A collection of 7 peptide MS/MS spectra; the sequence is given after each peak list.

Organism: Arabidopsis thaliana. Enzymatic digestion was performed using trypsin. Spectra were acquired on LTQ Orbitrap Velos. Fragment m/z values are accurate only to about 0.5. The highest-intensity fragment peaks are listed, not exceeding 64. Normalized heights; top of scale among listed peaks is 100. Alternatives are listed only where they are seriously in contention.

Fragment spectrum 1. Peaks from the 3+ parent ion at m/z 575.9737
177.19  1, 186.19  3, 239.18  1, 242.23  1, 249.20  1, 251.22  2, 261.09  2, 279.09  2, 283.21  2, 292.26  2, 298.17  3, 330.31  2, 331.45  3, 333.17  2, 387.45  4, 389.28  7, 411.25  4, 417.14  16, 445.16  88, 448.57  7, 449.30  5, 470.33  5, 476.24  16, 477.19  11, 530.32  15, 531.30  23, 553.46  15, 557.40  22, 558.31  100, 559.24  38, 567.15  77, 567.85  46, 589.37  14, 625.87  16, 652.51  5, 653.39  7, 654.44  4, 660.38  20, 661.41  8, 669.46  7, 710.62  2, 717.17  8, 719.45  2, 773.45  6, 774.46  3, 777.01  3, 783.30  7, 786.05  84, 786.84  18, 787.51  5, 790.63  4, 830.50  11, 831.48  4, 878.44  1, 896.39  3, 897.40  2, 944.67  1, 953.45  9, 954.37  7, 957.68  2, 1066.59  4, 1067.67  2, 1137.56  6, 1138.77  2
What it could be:
1. FGYSAEQLGLALSLEK	90%
Matched peaks: y3 (389.28); y4 (476.24); y5 (589.37); b12^2+ (625.87); y6 (660.38); y6 M+1 (661.41); b13^2+ (669.46); y7 (773.45); y7 M+1 (774.46); b7 (783.30); y8 (830.50); y8 M+1 (831.48); b8 (896.39); b8 M+1 (897.40); b9 (953.45); b9 M+1 (954.37); b10 (1066.59); b10 M+1 (1067.67); b11 (1137.56)

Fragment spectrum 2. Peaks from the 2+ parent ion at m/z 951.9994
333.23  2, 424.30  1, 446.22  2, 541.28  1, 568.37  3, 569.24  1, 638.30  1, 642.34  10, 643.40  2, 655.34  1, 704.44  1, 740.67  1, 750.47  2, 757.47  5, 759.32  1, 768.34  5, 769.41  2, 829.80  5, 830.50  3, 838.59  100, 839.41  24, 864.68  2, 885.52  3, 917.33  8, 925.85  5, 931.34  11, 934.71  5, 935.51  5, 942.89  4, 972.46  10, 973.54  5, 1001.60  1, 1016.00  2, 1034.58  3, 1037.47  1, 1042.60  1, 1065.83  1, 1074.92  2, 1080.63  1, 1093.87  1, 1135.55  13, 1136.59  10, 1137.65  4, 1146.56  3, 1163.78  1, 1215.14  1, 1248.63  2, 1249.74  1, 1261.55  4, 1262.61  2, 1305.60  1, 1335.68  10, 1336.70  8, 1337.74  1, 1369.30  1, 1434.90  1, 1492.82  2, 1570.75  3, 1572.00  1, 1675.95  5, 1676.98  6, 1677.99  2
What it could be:
1. VQPSGVSIYSQDPVLSAR	99%
Matched peaks: y6 (642.34); y6 M+1 (643.40); b8-H2O (750.47); y7 (757.47); b8 (768.34); b8 M+1 (769.41); y16^2+ (838.59); y8 (885.52); b9 (931.34); precursor-H2O^2+ (942.89); y9 (972.46); y9 M+1 (973.54); y10 (1135.55); y10 M+1 (1136.59); b11 (1146.56); y11 (1248.63); y11 M+1 (1249.74); b12 (1261.55); b12 M+1 (1262.61); y12 (1335.68); y12 M+1 (1336.70); b15 (1570.75); y16 (1675.95); y16 M+1 (1676.98)

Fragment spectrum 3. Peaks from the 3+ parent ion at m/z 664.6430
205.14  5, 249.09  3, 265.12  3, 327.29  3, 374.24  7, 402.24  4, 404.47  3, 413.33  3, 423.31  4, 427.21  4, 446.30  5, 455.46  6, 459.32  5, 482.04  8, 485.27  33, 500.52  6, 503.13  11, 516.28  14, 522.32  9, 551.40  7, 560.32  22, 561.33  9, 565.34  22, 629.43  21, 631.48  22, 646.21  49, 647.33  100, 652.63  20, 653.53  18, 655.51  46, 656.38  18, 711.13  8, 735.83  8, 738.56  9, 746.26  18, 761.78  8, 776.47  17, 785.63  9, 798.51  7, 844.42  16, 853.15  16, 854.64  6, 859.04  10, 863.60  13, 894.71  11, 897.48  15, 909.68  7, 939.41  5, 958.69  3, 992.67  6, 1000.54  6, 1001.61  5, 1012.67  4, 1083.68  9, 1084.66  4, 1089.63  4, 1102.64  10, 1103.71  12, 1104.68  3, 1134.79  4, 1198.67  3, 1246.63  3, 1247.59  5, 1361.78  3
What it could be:
1. GFAFVEFVDAYDAGEAQR	99%
Matched peaks: b2 (205.14); y3 (374.24); b4 (423.31); y8^2+ (455.46); y4-H2O (485.27); y4 (503.13); b5 (522.32); y5 (560.32); y5 M+1 (561.33); y6 (631.48); y13^2+ (735.83); y7 (746.26); y14-H2O^2+ (776.47); y14^2+ (785.63); b7 (798.51); y15^2+ (859.04); y16^2+ (894.71); b8 (897.48); b9 (1012.67); b10 (1083.68); b10 M+1 (1084.66); b11 (1246.63); b12 (1361.78)

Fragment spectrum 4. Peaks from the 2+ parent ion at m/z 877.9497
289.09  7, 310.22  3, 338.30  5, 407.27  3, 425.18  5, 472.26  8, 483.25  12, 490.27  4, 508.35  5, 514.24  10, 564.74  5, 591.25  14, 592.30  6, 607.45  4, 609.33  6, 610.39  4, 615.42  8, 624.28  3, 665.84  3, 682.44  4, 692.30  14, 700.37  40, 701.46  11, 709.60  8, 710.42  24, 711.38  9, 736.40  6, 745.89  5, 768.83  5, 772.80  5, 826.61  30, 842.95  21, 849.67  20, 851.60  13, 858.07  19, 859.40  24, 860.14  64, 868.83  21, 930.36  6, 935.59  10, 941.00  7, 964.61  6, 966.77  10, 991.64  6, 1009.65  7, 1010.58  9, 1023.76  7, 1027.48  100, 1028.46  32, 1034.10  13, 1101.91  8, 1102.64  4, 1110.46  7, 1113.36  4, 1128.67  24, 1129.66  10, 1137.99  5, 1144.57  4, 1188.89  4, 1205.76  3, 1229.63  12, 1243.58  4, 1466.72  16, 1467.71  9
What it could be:
1. [Gln->pyro-Glu]-QLLSTTTPTEPAKDGGR	99%
Matched peaks: y3 (289.09); a3 (310.22); b3 (338.30); b4-H2O (407.27); b4 (425.18); b5-H2O (508.35); y5-H2O or y10^2+ (514.24); y11^2+ (564.74); b6-H2O (609.33); y12^2+ (615.42); y13^2+ (665.84); y7-H2O (682.44); y7 (700.37); y7 M+1 (701.46); y14^2+ (709.60); b7-H2O (710.42); precursor-H2O^2+ (868.83); y9 (930.36); y10-H2O (1009.65); y10-NH3 (1010.58); y10 (1027.48); y10 M+1 (1028.46); y11-H2O (1110.46); y11 (1128.67); y11 M+1 (1129.66); y12 (1229.63); b14 (1466.72); b14 M+1 (1467.71)

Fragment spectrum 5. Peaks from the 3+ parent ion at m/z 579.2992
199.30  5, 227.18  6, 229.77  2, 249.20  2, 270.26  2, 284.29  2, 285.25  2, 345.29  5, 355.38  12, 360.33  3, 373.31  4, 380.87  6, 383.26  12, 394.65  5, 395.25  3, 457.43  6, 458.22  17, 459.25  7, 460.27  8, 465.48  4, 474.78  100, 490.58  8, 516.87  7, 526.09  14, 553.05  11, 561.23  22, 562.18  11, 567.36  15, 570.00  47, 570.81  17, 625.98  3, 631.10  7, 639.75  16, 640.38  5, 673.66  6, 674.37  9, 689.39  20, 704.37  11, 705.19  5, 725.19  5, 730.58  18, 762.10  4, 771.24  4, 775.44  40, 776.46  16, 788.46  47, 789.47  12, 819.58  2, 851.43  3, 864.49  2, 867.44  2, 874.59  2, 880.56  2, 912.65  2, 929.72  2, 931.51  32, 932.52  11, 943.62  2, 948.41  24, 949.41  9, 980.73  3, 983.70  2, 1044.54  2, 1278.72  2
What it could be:
1. KIYVANVPFDMPADR	90%
Matched peaks: b6^2+ (345.29); b7^2+ (394.65); y4 (458.22); y4 M+1 (459.25); y8^2+ (474.78); b9^2+ (516.87); b11^2+ (639.75); b6 (689.39); y6 (704.37); y6 M+1 (705.19); b7 (788.46); b7 M+1 (789.47); y7 (851.43); y8 (948.41); y8 M+1 (949.41); b11 (1278.72)

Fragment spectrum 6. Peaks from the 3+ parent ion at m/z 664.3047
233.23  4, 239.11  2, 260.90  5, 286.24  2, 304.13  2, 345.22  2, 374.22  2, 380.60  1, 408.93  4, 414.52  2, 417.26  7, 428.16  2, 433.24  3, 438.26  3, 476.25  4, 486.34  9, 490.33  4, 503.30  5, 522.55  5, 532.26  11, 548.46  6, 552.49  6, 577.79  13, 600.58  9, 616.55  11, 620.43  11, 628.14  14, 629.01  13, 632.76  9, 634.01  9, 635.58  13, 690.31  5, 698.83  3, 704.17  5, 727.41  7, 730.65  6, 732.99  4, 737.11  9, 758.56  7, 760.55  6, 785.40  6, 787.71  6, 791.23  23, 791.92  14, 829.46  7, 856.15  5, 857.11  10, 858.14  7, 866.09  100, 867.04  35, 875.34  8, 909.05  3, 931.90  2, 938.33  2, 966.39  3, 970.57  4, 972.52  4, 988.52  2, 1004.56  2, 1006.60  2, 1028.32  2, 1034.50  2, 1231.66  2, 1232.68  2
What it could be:
1. FLPRDENDEDVEDLER	99%
Matched peaks: a2 (233.23); y2 (304.13); y3 (417.26); y7^2+ (438.26); a4 (486.34); y4 (532.26); y14^3+ (577.79); b10^2+ (616.55); b6 (758.56); y6 (760.55); y14-H2O^2+ (857.11); y14^2+ (866.09); y7 (875.34); b15^2+ (909.05); y8 (1004.56); b10 (1231.66); b10 M+1 (1232.68)

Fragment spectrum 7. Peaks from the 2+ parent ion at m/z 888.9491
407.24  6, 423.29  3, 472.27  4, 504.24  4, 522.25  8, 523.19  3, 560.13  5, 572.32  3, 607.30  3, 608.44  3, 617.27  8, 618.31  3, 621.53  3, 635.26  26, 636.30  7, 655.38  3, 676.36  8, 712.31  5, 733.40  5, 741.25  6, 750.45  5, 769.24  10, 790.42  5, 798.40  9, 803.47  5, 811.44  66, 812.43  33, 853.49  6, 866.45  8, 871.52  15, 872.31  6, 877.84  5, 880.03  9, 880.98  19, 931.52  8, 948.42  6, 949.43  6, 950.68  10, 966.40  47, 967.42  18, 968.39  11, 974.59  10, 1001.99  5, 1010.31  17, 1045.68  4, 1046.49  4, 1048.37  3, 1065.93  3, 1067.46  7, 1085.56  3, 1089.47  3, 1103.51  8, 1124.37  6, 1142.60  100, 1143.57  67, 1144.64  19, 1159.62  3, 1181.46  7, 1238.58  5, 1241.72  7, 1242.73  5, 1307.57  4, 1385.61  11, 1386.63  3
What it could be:
1. IDSGYVPAYPPQLSNR	90%
Matched peaks: y4-NH3 (472.27); a6 (607.30); y11^2+ (621.53); b6 (635.26); b6 M+1 (636.30); b8 (803.47); y7 (811.44); y7 M+1 (812.43); precursor-H2O^2+ (880.03); b9-H2O (948.42); b9 (966.40); b9 M+1 (967.42); y8 (974.59); y10 (1142.60); y10 M+1 (1143.57); y11 (1241.72); y11 M+1 (1242.73)